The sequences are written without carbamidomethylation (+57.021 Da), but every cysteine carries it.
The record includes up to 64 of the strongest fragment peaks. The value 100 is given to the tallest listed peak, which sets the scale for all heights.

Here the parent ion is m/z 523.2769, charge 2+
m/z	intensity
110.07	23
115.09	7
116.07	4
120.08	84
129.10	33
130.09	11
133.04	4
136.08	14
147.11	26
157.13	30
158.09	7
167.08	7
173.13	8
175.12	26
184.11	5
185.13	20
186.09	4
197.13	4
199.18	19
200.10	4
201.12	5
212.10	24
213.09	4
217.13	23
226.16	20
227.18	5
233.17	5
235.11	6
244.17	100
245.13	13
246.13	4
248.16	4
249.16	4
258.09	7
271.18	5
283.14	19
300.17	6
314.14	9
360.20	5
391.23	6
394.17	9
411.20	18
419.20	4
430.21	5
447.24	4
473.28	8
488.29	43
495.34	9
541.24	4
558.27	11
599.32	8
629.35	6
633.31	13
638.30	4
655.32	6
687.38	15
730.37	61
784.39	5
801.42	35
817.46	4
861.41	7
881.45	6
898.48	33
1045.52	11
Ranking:
#1 FPNAQPFPK, probability 0.99
Elemental formula: C51H72N12O12; Calculated mass: 1044.5393 Da; Explained intensity: 62%; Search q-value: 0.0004; Order not fixed by the main ion series: none
Ions assigned: 120.08 imm(F), 129.10 y1-H2O+, 130.09 y1-NH3+, 147.11 y1+, 158.09 int. NA-CO, 184.11 int. PN-CO, 186.09 int. NA, 200.10 int. AQ, 212.10 int. PN, 217.13 a2+, 226.16 y2-H2O+, 244.17 y2+, 245.13 b2+, 283.14 int. PNA, 300.17 y5-NH3++, 314.14 int. NAQ, 391.23 y3+, 411.20 int. PNAQ, 430.21 b4+, 488.29 y4+, 541.24 b5-NH3+, 558.27 b5+, 599.32 y5-NH3+, 638.30 b6-NH3+, 655.32 b6+, 687.38 y6+, 801.42 y7+, 881.45 y8-NH3+, 898.48 y8+

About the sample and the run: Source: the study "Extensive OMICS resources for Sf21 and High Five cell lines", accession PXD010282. The study covers Spodoptera frugiperda and Trichoplusia ni. Sample details: strain: Sf21; material: cells; extract: tryptic peptides, high pH reversed-phase prefractionated; method: MaxQuant Andromeda peak list, HCD FTMS. Digestion was done with trypsin. Fragment peaks have been charge-reduced to 1+ wherever their charge could be determined.